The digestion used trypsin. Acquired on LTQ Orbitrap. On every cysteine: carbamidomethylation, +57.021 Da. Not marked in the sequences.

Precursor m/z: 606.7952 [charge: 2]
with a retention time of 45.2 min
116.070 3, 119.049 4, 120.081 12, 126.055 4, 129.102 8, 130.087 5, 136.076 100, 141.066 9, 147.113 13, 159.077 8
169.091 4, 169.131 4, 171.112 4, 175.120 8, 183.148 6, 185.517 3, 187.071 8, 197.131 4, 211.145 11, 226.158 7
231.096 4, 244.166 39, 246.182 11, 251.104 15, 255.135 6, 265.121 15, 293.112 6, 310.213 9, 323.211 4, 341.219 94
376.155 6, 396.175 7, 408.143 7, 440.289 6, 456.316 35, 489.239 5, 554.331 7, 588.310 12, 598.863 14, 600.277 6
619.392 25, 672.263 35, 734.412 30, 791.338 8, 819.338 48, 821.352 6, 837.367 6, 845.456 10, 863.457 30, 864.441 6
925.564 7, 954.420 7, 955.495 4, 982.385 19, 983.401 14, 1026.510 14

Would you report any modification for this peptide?
No.

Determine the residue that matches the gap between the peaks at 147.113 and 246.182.
Subtraction gives 99.069, which matches the residue mass of valine (V) (99.068).

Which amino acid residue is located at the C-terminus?
Lysine (K).

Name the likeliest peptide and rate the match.
ADYEDYPLVK
Probability: 99%

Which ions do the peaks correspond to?
immonium Y: 136.076
y4: 456.316
y6: 734.412
y7: 863.457
y5: 619.392
y8: 1026.510
y1: 147.113
y2: 246.182
y7-18: 845.456
internal-PLV: 310.213
a2: 159.077
y1-18: 129.102
b2: 187.071
internal-DYE: 408.143
y1-17: 130.087
internal-DYPL: 489.239

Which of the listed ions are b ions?
b2.

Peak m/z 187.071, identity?
The signal at m/z 187.071 corresponds to b2, namely the first 2 residues (AD), charge 1+.

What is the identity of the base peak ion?
Ion: immonium Y. m/z: 136.076. Corresponds to the immonium ion of tyrosine.

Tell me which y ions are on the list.
y1, y2, y4, y5, y6, y7 and y8.